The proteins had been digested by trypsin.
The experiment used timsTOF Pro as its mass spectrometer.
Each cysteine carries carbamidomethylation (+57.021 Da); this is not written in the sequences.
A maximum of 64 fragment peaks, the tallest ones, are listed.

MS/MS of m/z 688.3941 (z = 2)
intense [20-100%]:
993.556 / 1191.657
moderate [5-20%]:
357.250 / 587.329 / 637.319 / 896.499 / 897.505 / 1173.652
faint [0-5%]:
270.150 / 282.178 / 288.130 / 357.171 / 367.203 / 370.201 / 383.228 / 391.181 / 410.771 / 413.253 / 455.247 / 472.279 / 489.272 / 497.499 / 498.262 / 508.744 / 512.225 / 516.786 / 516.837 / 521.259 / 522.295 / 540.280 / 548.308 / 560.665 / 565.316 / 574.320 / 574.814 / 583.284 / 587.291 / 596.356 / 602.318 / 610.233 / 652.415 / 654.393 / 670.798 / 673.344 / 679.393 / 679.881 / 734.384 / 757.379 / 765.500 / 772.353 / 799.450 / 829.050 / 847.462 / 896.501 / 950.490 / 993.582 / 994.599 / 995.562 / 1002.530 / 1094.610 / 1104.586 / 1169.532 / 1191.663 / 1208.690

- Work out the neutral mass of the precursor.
  1374.774 Da, where the mass equals 2 times (m/z − 1.00728).

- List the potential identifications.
  ALPTPPVVEDPLK [near certain]

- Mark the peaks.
  282.18 -> b3, 357.25 -> y3, 383.23 -> b4, 455.25 -> y4-NH3, 472.28 -> y4, 522.30 -> int PPVVE, 587.33 -> y11-H2O 2+, 637.32 -> int PPVVED, 679.39 -> p-H2O 2+, 679.88 -> p-NH3 2+, 799.45 -> y7, 896.50 -> y8, 897.51 -> y8 iso1, 993.56 -> y9, 1094.61 -> y10, 1173.65 -> y11-H2O, 1191.66 -> y11

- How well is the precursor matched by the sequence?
  From the calculated m/z, 688.3952, an error of -1.6 ppm follows.

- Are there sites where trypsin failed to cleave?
  Zero missed sites.